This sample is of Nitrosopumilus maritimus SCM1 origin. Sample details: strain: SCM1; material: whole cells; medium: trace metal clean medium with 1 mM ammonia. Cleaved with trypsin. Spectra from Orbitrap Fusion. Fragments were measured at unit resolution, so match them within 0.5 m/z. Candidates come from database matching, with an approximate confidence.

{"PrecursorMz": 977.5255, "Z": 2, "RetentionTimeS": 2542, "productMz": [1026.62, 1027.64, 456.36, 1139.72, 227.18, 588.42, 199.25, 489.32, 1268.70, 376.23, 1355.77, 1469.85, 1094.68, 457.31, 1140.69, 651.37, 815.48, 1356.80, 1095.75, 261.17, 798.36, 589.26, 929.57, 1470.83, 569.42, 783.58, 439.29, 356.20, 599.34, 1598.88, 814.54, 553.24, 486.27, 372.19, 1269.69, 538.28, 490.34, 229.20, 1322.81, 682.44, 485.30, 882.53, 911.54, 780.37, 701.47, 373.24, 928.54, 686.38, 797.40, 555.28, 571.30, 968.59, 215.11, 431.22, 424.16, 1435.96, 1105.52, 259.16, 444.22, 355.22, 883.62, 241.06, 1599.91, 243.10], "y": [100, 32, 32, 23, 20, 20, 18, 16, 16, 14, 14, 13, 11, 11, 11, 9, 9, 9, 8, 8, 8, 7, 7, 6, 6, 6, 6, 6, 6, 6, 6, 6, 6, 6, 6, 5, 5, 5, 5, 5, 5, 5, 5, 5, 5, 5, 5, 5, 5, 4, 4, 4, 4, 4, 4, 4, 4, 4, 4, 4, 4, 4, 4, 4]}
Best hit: LLEENSELPDLIVIDGGK, very high, 99%
PTMs: none; Share of listed intensity explained: 73%; Backbone bonds with an ion: 14 of 17; Protein: Excinuclease ABC, C subunit (Nmar_1103, A9A4M1); Residues: 437-454
Explained peaks: 261.17 [y3+], 376.23 [y4+], 489.32 [y5+], 588.42 [y6+], 701.47 [y7+], 814.54 [y8+], 929.57 [y9+], 1026.62 [y10+], 1139.72 [y11+], 1268.70 [y12+], 1355.77 [y13+], 1469.85 [y14+], 1598.88 [y15+], 227.18 [b2+], 356.20 [b3+], 485.30 [b4+], 599.34 [b5+], 686.38 [b6+], 815.48 [b7+], 928.54 [b8+], 243.10 [y3-H2O+], 456.36 [y9-H2O++], 797.40 [b7-H2O+], 798.36 [b7-NH3+], 199.25 [a2+], 968.59 [p-H2O++], 490.34 [y5+ isotope], 589.26 [y6+ isotope], 1027.64 [y10+ isotope], 1140.69 [y11+ isotope], 1269.69 [y12+ isotope], 1356.80 [y13+ isotope], 1470.83 [y14+ isotope], 1599.91 [y15+ isotope]